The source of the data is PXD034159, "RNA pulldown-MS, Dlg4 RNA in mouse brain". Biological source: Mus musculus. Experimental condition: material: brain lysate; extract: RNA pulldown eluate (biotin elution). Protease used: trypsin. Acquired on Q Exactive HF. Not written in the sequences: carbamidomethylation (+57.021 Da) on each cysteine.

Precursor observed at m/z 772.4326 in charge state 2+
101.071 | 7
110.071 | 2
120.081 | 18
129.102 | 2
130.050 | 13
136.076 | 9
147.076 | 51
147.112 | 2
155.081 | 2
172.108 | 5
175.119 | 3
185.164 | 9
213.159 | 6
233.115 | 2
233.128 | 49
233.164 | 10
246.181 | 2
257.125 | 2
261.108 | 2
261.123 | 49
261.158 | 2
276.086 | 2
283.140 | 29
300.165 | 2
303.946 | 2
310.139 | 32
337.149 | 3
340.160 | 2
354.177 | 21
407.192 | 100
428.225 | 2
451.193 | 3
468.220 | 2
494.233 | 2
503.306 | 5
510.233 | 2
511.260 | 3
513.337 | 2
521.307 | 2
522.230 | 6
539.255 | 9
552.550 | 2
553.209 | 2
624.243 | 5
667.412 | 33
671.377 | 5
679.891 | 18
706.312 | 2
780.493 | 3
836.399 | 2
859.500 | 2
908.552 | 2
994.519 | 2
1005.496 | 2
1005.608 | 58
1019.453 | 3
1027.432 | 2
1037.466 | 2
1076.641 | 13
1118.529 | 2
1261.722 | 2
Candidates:
#1 GGAPGQAPGALPGPGLVK	0.99
PTMs: none
Calculated mass: 1542.8518 Da
Matched intensity: 37%
Residues the ladder does not order: G1-A3, G9-A10, P12-G13, P14-L16
Fragment assignments: 1005.608 is y11; 667.412 is y7; 283.140 is b4; 354.177 is APGQ internal; 679.891 is y15^2; 1076.641 is y12; 539.255 is b7; 101.071 is immonium Q; 522.230 is b7-NH3; 503.306 is y11^2; 671.377 is y15-NH3^2; 780.493 is y8; 511.260 is a7; 451.193 is b6-NH3; 908.552 is y10; 521.307 is PGPGLV internal; 147.112 is y1; 246.181 is y2; 468.220 is b6; 129.102 is y1-H2O; 340.160 is b5; 1261.722 is y14; 257.125 is GQA internal; 513.337 is y5